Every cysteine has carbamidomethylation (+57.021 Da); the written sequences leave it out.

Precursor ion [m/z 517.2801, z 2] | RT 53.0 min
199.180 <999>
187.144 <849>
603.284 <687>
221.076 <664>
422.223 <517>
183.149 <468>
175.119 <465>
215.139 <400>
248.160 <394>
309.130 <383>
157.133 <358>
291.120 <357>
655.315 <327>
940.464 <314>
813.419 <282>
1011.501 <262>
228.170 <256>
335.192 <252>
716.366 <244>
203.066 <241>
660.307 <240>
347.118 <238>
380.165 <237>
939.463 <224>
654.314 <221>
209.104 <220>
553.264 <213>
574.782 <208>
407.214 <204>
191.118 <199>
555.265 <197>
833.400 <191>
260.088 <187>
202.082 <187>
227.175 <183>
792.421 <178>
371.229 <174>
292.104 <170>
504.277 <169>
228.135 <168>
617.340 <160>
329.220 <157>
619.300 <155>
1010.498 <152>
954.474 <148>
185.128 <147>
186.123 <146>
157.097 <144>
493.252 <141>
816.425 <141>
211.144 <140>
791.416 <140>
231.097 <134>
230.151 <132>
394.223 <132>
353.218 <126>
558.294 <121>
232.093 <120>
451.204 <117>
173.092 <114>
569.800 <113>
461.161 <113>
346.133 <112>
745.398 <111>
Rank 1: VKTILNSGSD
How sure: 0.90
Modifications: none
Chemical formula: C43H76N12O17
Precursor mass error: +0.5 ppm
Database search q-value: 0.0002
Taxon: Ruegeria pomeroyi
Observed mass: 1032.546 Da
Peak assignments: 203.066 y2-H2O, 211.144 b2-NH3, 221.076 y2, 228.170 b2, 260.088 y3-H2O, 329.220 b3, 347.118 y4-H2O, 461.161 y5-H2O

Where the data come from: The study covers Alteromonas macleodii and Ruegeria pomeroyi DSS-3. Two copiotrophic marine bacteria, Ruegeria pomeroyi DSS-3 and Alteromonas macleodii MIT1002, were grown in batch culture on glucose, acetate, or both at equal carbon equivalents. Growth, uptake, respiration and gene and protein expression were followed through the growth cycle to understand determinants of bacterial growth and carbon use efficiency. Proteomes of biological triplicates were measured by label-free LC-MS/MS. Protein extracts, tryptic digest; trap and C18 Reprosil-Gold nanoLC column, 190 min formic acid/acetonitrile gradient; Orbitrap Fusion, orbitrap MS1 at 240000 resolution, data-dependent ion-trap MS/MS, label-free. Sample conditions: strain: DSS-3; material: cells; medium: acetate. Proteins were subjected to digestion with trypsin. Data were collected on Orbitrap Fusion.